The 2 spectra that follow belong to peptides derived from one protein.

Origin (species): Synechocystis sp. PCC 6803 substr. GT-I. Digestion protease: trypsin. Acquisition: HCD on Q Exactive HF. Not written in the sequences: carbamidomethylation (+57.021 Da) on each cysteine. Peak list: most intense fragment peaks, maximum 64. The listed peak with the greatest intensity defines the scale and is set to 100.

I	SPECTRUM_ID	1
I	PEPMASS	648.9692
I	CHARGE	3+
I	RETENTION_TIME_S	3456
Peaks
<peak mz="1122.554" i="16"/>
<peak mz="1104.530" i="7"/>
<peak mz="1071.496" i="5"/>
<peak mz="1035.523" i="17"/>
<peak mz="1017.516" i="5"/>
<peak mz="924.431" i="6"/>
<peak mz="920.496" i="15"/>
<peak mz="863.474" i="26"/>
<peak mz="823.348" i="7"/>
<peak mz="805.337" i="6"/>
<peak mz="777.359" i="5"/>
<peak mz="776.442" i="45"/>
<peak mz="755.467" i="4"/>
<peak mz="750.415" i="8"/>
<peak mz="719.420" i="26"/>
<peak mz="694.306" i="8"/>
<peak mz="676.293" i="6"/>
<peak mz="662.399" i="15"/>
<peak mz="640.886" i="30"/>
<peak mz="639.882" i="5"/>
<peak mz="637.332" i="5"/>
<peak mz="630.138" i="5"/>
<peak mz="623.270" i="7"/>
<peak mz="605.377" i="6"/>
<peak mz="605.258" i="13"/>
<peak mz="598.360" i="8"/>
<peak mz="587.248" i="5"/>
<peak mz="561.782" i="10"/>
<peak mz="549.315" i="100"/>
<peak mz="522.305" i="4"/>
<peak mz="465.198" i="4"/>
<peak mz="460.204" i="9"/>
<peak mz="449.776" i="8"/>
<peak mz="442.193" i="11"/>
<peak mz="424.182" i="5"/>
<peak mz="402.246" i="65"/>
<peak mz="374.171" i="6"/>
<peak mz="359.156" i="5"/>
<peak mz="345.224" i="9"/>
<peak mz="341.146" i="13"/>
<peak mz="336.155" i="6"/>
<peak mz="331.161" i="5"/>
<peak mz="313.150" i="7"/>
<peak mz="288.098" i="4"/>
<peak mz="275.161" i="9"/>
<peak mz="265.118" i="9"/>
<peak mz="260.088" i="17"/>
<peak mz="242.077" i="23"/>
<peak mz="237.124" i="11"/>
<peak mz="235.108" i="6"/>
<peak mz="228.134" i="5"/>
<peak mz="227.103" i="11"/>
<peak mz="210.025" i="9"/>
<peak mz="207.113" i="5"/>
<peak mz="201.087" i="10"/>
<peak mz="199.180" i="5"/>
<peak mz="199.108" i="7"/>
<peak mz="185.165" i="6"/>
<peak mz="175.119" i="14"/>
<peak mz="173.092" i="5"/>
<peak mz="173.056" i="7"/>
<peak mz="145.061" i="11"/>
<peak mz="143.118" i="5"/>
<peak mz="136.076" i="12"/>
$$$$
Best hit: N[Deamidated]GSVTYAESN[Deamidated]GSGGLFGGLR 99%
Annotation: 136.076 = imm(Y); 145.061 = a2; 173.056 = b2; 173.092 = int. AE-28; 175.119 = y1; 201.087 = int. AE; 207.113 = int. YA-28; 228.134 = int. GGL; 235.108 = int. YA; 237.124 = int. TY-28; 242.077 = b3-18; 260.088 = b3; 265.118 = int. TY; 275.161 = y5(2+); 331.161 = a4; 336.155 = int. TYA; 341.146 = b4-18; 345.224 = y3; 359.156 = b4; 402.246 = y4; 442.193 = b5-18; 460.204 = b5; 465.198 = int. TYAE; 549.315 = y5; 561.782 = y12(2+); 605.258 = b6-18; 623.270 = b6; 662.399 = y6; 676.293 = b7-18; 694.306 = b7; 719.420 = y7; 776.442 = y8; 805.337 = b8-18; 823.348 = b8; 863.474 = y9; 920.496 = y10; 1017.516 = y11-18; 1035.523 = y11; 1122.554 = y12

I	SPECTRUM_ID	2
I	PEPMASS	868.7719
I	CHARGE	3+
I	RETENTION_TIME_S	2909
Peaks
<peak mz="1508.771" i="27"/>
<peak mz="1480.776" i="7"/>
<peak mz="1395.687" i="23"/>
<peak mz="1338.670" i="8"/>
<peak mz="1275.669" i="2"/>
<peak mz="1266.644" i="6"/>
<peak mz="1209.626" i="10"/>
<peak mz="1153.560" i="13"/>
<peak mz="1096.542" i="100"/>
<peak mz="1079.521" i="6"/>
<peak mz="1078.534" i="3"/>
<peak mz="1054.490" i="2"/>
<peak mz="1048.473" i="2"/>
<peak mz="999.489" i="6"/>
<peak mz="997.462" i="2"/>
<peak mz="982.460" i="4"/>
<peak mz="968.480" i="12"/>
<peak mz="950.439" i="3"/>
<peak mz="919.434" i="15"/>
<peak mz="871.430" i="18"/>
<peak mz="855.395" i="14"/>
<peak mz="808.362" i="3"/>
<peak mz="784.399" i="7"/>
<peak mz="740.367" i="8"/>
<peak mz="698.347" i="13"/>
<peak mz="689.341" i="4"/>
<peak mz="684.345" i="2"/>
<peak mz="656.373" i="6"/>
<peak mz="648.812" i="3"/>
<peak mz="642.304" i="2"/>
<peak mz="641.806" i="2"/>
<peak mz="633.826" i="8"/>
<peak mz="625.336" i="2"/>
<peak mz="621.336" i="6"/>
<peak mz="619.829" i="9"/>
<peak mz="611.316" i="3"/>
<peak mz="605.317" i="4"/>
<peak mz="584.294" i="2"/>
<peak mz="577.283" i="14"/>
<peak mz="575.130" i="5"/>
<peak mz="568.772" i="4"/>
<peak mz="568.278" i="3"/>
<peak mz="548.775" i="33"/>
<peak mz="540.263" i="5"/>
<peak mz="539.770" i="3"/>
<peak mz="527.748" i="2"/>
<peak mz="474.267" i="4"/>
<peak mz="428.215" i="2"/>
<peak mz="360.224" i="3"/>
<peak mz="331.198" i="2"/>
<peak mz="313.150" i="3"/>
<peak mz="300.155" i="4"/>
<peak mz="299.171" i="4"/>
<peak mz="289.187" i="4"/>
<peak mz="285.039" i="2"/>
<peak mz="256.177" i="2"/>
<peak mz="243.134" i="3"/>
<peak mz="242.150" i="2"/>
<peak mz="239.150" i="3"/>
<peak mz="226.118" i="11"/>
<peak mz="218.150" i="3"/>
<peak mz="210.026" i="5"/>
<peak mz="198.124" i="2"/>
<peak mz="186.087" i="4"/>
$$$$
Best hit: VRQGPSN[Deamidated]DIQGLELPQSYFNAAAK 95%
Annotation: 186.087 = int. QG; 198.124 = int. PQ-28; 218.150 = y2; 226.118 = int. PQ; 239.150 = b2-17; 242.150 = int. IQ; 243.134 = int. LE; 256.177 = b2; 289.187 = y3; 299.171 = int. IQG; 300.155 = int. GLE; 313.150 = int. PQS; 360.224 = y4; 428.215 = int. QGLE; 474.267 = y5; 539.770 = b10-18(2+); 540.263 = b10-17(2+); 548.775 = b10(2+); 568.278 = b11-18(2+); 568.772 = b11-17(2+); 577.283 = b11(2+); 605.317 = y11(2+); 621.336 = y6; 625.336 = b6; 633.826 = b12(2+); 689.341 = b13-18(2+); 698.347 = b13(2+); 740.367 = b7; 784.399 = y7; 855.395 = b8; 871.430 = y8; 968.480 = b9; 982.460 = y9-17; 999.489 = y9; 1078.534 = b10-18; 1079.521 = b10-17; 1096.542 = b10; 1153.560 = b11; 1209.626 = y11; 1266.644 = b12; 1338.670 = y12; 1395.687 = b13; 1480.776 = a14; 1508.771 = b14

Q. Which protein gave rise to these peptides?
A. Phycobiliprotein ApcE (apcE, Q55544).

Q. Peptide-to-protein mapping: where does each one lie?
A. NGSVTYAESNGSGGLFGGLR (104-123), VRQGPSNDIQGLELPQSYFNAAAK (240-263).

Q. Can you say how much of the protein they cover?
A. Residues covered: 44; residues in the protein: 896; coverage: 5%.